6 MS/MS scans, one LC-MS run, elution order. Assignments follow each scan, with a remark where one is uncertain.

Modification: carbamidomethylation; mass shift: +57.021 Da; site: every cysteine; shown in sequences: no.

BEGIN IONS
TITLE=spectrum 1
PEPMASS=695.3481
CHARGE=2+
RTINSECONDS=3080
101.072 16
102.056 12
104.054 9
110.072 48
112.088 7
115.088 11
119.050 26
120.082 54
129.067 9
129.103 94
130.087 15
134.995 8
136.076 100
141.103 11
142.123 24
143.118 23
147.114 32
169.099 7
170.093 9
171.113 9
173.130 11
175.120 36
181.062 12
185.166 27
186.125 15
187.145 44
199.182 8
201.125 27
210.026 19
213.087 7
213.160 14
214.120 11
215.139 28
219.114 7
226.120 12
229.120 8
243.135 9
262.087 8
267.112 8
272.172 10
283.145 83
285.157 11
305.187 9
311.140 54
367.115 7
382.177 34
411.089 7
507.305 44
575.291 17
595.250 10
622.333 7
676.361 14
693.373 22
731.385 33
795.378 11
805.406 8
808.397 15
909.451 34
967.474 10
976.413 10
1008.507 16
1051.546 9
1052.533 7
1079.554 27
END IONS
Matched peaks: [(112.09, "imm R-NH3"), (120.08, "imm F"), (136.08, "imm Y"), (175.12, "y1"), (283.15, "a2"), (311.14, "b2"), (382.18, "b3"), (507.31, "y4"), (622.33, "y5"), (693.37, "y6"), (808.40, "y7"), (909.45, "y8"), (1008.51, "y9"), (1079.55, "y10")]
Top hit: YFAVTDADGKFR [99%]
Mods: none
Cleavage: one end was not made by the enzyme
Order not fixed by the main ion series: Y1-F2, G9-F11

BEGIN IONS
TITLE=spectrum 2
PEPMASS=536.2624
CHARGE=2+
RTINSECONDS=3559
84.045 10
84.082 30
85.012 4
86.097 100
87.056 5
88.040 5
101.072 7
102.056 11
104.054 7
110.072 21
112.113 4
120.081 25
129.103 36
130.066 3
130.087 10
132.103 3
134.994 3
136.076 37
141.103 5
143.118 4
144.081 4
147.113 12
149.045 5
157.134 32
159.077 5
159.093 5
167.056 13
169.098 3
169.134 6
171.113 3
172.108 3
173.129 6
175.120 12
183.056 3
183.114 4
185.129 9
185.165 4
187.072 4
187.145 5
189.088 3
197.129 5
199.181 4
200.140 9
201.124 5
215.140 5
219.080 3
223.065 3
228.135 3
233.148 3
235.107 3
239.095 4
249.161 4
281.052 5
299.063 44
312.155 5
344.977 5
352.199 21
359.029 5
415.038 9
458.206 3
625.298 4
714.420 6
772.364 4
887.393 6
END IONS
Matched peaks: none
Top hit: none found

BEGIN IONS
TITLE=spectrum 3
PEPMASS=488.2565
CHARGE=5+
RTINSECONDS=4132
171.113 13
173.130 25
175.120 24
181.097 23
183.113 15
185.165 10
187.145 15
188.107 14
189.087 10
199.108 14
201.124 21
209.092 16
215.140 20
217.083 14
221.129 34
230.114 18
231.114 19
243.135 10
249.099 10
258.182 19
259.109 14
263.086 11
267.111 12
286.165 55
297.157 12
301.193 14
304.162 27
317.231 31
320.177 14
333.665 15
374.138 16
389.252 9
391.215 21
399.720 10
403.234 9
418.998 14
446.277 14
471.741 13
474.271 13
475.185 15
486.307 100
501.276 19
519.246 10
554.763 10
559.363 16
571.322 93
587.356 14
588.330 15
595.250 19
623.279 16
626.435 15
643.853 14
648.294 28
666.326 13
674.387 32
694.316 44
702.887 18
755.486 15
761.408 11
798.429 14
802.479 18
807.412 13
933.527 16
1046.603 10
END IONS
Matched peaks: [(175.12, "y1"), (317.23, "y2"), (446.28, "y3"), (501.28, "y12 3+"), (559.36, "y4"), (588.33, "y9 2+"), (595.25, "b6"), (643.85, "y10-NH3 2+"), (666.33, "a7"), (674.39, "y5"), (694.32, "b7"), (702.89, "y11 2+"), (802.48, "y6"), (807.41, "b8"), (933.53, "y7"), (1046.60, "y8")]
Top hit: AAEHEGVIEPTQELMKDIEK(me)R [65%]; or AAEHEGVIEPTQELMKDIE(me)KR [15%]; or other [20%]

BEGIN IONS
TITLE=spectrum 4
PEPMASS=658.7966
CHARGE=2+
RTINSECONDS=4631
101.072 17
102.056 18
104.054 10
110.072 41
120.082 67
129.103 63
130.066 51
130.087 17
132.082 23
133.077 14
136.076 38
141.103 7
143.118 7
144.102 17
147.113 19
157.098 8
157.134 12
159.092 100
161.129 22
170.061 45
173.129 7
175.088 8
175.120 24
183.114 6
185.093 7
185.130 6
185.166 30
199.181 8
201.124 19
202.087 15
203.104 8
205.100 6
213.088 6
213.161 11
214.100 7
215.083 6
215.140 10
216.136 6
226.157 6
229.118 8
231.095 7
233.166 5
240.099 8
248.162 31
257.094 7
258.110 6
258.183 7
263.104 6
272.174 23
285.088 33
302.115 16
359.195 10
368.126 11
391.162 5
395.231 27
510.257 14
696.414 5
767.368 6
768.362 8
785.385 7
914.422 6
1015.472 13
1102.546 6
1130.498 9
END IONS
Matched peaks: none
Top hit: unidentified

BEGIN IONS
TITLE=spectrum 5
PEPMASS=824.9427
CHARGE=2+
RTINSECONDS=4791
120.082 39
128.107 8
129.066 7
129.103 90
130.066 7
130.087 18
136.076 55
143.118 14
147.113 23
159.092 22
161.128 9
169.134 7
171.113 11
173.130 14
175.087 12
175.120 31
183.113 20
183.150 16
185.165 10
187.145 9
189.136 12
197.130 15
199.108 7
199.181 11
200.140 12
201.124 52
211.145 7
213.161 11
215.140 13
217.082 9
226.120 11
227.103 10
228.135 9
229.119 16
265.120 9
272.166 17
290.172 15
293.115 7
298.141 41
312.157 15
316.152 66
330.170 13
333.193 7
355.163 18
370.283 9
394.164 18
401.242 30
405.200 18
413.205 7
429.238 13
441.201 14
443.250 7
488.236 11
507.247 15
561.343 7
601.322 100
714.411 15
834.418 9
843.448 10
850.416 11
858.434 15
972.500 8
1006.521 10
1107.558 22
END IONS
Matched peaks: [(129.10, "y1-H2O"), (130.09, "y1-NH3"), (136.08, "imm Y"), (147.11, "y1"), (169.13, "internal PV-CO"), (173.13, "a2"), (183.11, "b2-H2O"), (183.15, "internal IP-CO"), (187.15, "internal IT-CO"), (197.13, "internal PV"), (201.12, "b2"), (211.15, "internal IP"), (215.14, "internal IT"), (217.08, "internal TD"), (229.12, "internal DI"), (265.12, "internal TY"), (290.17, "y2"), (293.12, "internal YE"), (298.14, "b3-H2O"), (312.16, "internal PVD"), (316.15, "b3"), (330.17, "internal TDI"), (394.16, "internal TYE"), (401.24, "a4"), (405.20, "y3"), (429.24, "b4"), (443.25, "internal TDII"), (507.25, "internal ITYE"), (601.32, "y5"), (714.41, "y6"), (843.45, "y7"), (1006.52, "y8"), (1107.56, "y9")]
Top hit: VTDIITYEIPVDE(me)K [90%]
Mods: methylation on E13
Order not fixed by the main ion series: V1-T2, P10-V11

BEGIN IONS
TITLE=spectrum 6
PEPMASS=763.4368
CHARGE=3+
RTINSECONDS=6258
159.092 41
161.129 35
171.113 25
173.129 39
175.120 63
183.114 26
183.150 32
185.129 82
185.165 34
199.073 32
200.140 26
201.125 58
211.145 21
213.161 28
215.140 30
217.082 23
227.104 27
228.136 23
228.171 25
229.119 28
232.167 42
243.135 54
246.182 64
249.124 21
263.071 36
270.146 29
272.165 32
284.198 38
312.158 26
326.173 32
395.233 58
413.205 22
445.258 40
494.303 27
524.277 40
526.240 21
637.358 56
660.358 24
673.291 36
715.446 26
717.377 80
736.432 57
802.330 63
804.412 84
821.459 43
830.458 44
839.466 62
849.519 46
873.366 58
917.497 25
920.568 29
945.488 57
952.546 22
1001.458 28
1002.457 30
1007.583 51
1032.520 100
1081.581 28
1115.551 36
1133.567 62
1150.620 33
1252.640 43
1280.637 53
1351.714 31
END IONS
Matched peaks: none
Top hit: not identified

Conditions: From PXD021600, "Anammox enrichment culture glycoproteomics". The study covers Candidatus Kuenenia stuttgartensis and Candidatus Brocadia sapporoensis. The study characterises the surface-layer protein glycosylation of anammox bacteria, mainly Ca. Kuenenia stuttgartiensis, using a new untargeted glycoproteomics approach that bins glycan masses from high-resolution shotgun proteomics data. Enrichment culture biomass and a gel-isolated putative surface-layer protein of Ca. Brocadia sapporoensis were analysed. Sample conditions: material: enrichment culture biomass. Digestion protease: trypsin. Data were collected with HCD fragmentation on Q Exactive.